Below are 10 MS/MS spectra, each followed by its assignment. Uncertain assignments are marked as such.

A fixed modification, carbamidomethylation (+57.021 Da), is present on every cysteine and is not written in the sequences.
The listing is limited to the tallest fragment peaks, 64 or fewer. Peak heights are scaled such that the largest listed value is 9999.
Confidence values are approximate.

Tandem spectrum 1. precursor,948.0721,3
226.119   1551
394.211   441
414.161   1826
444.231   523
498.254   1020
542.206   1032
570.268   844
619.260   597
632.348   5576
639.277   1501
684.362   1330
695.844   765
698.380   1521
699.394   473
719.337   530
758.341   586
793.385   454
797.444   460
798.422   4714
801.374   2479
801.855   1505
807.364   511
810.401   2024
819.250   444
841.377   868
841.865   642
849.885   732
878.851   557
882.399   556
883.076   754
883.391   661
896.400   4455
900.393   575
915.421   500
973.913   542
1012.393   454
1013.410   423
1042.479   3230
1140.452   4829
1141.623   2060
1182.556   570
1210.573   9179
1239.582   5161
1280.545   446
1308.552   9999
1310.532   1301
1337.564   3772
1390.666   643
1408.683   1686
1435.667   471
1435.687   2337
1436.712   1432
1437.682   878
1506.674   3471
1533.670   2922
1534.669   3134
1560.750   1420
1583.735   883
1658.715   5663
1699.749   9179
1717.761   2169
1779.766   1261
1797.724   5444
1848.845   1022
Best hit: SR[+6.0201]GSGHS[+79.9663]QEQPAPQPSGGDPS[+79.9663]PPQER[+6.0201]
Confidence: low
Alternative assignments: S[+79.9663]R[+6.0201]GSGHSQEQPAPQPSGGDPS[+79.9663]PPQER[+6.0201] (very low); SR[+6.0201]GS[+79.9663]GHSQEQPAPQPSGGDPS[+79.9663]PPQER[+6.0201] (very low)
The site of the modification is ambiguous.
Annotation under the best match:
  632.348 y_5
  896.400 y_7
  1534.669 y_14
  394.211 b_4
  226.119 b_5^2
  1012.393 b_9
  1140.452 b_10
  619.260 b_11^2
  1308.552 b_12
  1533.670 b_14
  1717.761 b_16
  973.913 b_19^2
  798.422 y_7-H3PO4
  1436.712 y_14-H3PO4
  1042.479 b_10-H3PO4
  570.268 b_11-H3PO4^2
  1210.573 b_12-H3PO4
  1435.667 b_14-H3PO4
  1699.749 b_16-H2O
  1848.845 b_19-H3PO4
  1013.410 b_20-H2O^2
  1280.545 a_12
  915.421 p-H3PO4^3
  414.161 internal-PSGGD

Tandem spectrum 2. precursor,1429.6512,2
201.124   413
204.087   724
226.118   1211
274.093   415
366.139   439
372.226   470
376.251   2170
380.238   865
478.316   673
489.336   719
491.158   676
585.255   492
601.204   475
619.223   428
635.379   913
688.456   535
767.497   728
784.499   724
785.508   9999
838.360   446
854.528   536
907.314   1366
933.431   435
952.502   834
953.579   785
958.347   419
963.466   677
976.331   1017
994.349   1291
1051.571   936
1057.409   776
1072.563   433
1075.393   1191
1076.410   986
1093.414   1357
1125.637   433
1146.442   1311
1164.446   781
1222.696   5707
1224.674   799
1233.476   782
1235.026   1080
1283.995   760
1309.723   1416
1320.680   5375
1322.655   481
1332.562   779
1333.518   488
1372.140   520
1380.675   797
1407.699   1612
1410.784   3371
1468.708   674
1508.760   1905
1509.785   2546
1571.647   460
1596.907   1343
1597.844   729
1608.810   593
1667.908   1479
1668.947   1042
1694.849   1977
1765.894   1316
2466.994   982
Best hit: TDAESDCQSVASVTSPGDVS[+79.9663]PPIDLVK[+4.0251]
Confidence: high
Annotation:
  478.316 y_4
  688.456 y_6
  785.508 y_7
  952.502 y_8
  1051.571 y_9
  1320.680 y_12
  1407.699 y_13
  1508.760 y_14
  1694.849 y_16
  1765.894 y_17
  619.223 b_6
  907.314 b_8
  994.349 b_9
  1093.414 b_10
  1164.446 b_11
  767.497 y_7-H2O
  854.528 y_8-H3PO4
  1125.637 y_11-H3PO4
  1222.696 y_12-H3PO4
  1309.723 y_13-H3PO4
  1410.784 y_14-H3PO4
  1596.907 y_16-H3PO4
  1667.908 y_17-H3PO4
  601.204 b_6-H2O
  976.331 b_9-H2O
  1075.393 b_10-H2O
  1146.442 b_11-H2O
  1233.476 b_12-H2O
  1332.562 b_13-H2O
  1333.518 b_13-NH3
  1380.675 p-H3PO4^2
  201.124 internal-VT
  491.158 internal-SDCQ
  635.379 internal-PPIDLV

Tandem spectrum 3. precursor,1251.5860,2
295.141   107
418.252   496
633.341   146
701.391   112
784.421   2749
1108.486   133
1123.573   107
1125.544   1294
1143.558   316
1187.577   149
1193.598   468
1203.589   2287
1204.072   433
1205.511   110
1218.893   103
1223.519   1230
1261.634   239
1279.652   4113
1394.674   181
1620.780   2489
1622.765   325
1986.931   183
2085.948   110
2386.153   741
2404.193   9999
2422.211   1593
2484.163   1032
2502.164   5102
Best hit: ASPR[+6.0201]PWT[+79.9663]PEDPWSLYGPSPGGR[+6.0201]
Confidence: fairly high
Annotation:
  633.341 y_7
  1279.652 y_12
  1394.674 y_13
  1620.780 y_15
  418.252 b_4
  701.391 b_6
  1108.486 b_9
  1223.519 b_10
  1261.634 y_12-H2O
  1986.931 y_18-H3PO4
  1123.573 y_20-H3PO4^2
  784.421 b_7-H3PO4
  1125.544 b_10-H3PO4
  1205.511 b_10-H2O
  2502.164 p

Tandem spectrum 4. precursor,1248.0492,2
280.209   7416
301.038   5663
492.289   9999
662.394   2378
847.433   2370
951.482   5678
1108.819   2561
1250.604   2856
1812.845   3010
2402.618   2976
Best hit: GSSDAVS[+79.9663]PDTFTAEVSSDAVPDVR[+6.0201]
Confidence: very low
Alternative assignments: GSSDAVSPDTFT[+79.9663]AEVSSDAVPDVR[+6.0201] (very low); GSSDAVSPDT[+79.9663]FTAEVSSDAVPDVR[+6.0201] (very low); GSS[+79.9663]DAVSPDTFTAEVSSDAVPDVR[+6.0201] (very low)
The site of the modification is ambiguous.
Annotation under the best match:
  280.209 y_2
  492.289 y_4
  662.394 y_6
  951.482 y_9
  847.433 y_8-NH3

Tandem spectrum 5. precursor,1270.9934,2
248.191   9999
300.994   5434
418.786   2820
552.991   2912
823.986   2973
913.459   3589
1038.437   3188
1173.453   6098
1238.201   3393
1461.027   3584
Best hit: S[+79.9663]VELEESS[+79.9663]TDEDFFQSSTDPK[+4.0251]
Confidence: very low
Alternative assignments: S[+79.9663]VELEES[+79.9663]STDEDFFQSSTDPK[+4.0251] (very low); S[+79.9663]VELEESST[+79.9663]DEDFFQSSTDPK[+4.0251] (very low); SVELEES[+79.9663]S[+79.9663]TDEDFFQSSTDPK[+4.0251] (very low)
The site of the modification is ambiguous.
Annotation under the best match:
  248.191 y_2
  913.459 y_8

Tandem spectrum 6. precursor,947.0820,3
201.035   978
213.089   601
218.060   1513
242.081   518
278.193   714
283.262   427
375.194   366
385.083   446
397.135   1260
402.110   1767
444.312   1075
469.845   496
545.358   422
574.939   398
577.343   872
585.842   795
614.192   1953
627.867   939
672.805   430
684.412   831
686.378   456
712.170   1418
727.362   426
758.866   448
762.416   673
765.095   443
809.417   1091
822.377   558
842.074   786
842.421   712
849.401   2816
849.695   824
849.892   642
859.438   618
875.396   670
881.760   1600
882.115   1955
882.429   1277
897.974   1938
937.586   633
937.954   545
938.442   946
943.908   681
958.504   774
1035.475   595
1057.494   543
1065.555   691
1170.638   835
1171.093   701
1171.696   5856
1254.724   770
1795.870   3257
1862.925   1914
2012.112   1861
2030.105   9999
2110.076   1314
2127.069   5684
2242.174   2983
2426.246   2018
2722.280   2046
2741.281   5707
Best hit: GCDS[+79.9663]PDPDTSYVLT[+79.9663]PHTEEK[+4.0251]YK[+4.0251]K[+4.0251]
Confidence: fairly high
Annotation:
  283.262 y_2
  937.586 y_7
  1171.696 y_9
  958.504 y_15^2
  218.060 b_2
  712.170 b_6
  577.343 y_9-H2O^2
  1254.724 y_10-H3PO4
  627.867 y_10-H3PO4^2
  684.412 y_11-H3PO4^2
  2030.105 y_17-H3PO4
  2110.076 y_17-H2O
  2242.174 y_19-H3PO4
  402.110 b_4-H3PO4
  614.192 b_6-H3PO4

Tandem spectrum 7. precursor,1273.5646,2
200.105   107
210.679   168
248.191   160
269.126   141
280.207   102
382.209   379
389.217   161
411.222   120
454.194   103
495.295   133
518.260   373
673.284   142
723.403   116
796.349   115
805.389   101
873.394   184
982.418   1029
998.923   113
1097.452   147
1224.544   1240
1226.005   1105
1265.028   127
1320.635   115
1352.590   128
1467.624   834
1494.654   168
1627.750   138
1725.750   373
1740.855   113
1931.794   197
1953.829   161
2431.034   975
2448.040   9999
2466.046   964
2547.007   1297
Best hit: AQS[+79.9663]LIDLGSSSSTSSTASLSGNS[+79.9663]PK[+4.0251]
Confidence: medium
Alternative assignments: AQS[+79.9663]LIDLGSSSSTSSTASLS[+79.9663]GNSPK[+4.0251] (very low)
The site of the modification is ambiguous.
Annotation under the best match:
  248.191 y_2
  673.284 y_6
  873.394 y_8
  1494.654 y_15
  1725.750 y_18
  1953.829 y_20
  200.105 b_2
  1627.750 y_18-H3PO4
  1740.855 y_19-H3PO4
  269.126 b_3-H3PO4
  382.209 b_4-H3PO4
  495.295 b_5-H3PO4
  723.403 b_7-H3PO4
  1265.028 p-NH3^2

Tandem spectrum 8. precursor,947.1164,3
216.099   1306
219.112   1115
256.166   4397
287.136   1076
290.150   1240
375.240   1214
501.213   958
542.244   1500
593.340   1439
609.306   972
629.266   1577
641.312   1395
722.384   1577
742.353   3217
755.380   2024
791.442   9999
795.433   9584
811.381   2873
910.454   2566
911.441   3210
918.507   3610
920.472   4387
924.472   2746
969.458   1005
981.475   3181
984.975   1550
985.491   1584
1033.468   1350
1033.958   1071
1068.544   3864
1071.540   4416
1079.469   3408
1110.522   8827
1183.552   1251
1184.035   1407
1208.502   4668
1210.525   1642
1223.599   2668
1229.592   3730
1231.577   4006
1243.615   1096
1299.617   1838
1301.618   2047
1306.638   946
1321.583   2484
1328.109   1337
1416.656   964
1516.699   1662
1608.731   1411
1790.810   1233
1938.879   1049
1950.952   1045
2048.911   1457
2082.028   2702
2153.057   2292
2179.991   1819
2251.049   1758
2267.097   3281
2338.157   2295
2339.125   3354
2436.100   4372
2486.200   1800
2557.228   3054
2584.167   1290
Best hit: LAAFADALEFADEEK[+4.0251]ES[+79.9663]PVEFTGHK[+4.0251]
Confidence: high
Annotation:
  593.340 y_5
  722.384 y_6
  918.507 y_8
  1790.810 y_15
  969.458 y_16^2
  1033.958 y_17^2
  2179.991 y_18
  2251.049 y_19
  1183.552 y_20^2
  2584.167 y_22
  1328.109 y_23^2
  256.166 b_3
  2048.911 y_17-H2O
  984.975 y_17-H3PO4^2
  2082.028 y_18-H3PO4
  2153.057 y_19-H3PO4
  2339.125 y_21-H3PO4
  1210.525 y_21-NH3^2
  2486.200 y_22-H3PO4
  1243.615 y_22-H3PO4^2
  2557.228 y_23-H3PO4
  290.150 internal-AAF

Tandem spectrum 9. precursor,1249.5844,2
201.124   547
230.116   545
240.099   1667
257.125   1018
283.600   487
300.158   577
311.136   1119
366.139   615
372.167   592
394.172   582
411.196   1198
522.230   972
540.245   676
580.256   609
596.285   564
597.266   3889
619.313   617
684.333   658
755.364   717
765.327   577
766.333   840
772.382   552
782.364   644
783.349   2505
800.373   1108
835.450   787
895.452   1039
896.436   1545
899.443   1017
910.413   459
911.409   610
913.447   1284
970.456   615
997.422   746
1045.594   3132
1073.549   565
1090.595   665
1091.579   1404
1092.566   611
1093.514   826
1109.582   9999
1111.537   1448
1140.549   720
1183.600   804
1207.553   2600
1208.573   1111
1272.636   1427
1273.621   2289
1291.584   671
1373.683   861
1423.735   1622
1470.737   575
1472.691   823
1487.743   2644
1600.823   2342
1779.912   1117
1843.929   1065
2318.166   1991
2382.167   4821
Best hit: QQATQGWINTYPLSSGM[+15.9949]STIS[+79.9663]K[+4.0251]
Confidence: low
Alternative assignments: QQATQGWINTYPLSSGM[+15.9949]S[+79.9663]TISK[+4.0251] (very low); QQATQGWINTYPLSSGM[+15.9949]ST[+79.9663]ISK[+4.0251] (very low)
The site of the modification is ambiguous.
Annotation under the best match:
  766.333 y_6
  997.422 y_9
  1207.553 y_11
  257.125 b_2
  800.373 b_7
  913.447 b_8
  1291.584 b_11
  899.443 y_9-H3PO4
  1109.582 y_11-H3PO4
  1272.636 y_12-H3PO4
  1373.683 y_13-H3PO4
  1487.743 y_14-H3PO4
  1600.823 y_15-H3PO4
  1843.929 y_17-H3PO4
  240.099 b_2-NH3
  311.136 b_3-NH3
  411.196 b_4-H2O
  540.245 b_5-NH3
  596.285 b_6-H2O
  597.266 b_6-NH3
  782.364 b_7-H2O
  783.349 b_7-NH3
  895.452 b_8-H2O
  896.436 b_8-NH3
  1111.537 b_10-NH3
  1273.621 b_11-H2O
  201.124 internal-LS
  372.167 internal-QGW

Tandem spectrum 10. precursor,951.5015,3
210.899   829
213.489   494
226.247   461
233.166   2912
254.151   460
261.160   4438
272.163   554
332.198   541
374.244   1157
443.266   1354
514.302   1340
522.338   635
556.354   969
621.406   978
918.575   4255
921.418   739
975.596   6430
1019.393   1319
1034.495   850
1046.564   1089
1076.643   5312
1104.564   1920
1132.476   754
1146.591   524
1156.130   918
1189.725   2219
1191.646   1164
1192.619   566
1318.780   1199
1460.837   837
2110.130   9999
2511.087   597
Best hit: LFLASLPGS[+79.9663]THSTAAELTGPSLVEVLR[+6.0201]
Confidence: very low
Alternative assignments: LFLASLPGSTHS[+79.9663]TAAELTGPSLVEVLR[+6.0201] (very low); LFLASLPGST[+79.9663]HSTAAELTGPSLVEVLR[+6.0201] (very low); LFLASLPGSTHST[+79.9663]AAELTGPSLVEVLR[+6.0201] (very low)
The site of the modification is ambiguous.
Annotation under the best match:
  522.338 y_4
  621.406 y_5
  918.575 y_8
  975.596 y_9
  1076.643 y_10
  1189.725 y_11
  1318.780 y_12
  1460.837 y_14
  1104.564 y_21^2
  261.160 b_2
  374.244 b_3
  2110.130 y_21-H3PO4
  514.302 b_5-H2O
  233.166 a_2
  254.151 internal-LAS-H2O
  272.163 internal-LAS
  332.198 internal-FLA

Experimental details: organism=Homo sapiens. The sample was digested using trypsin. Recorded on Q Exactive HF-X. The software merged each recognised isotope cluster into one peak at charge 1.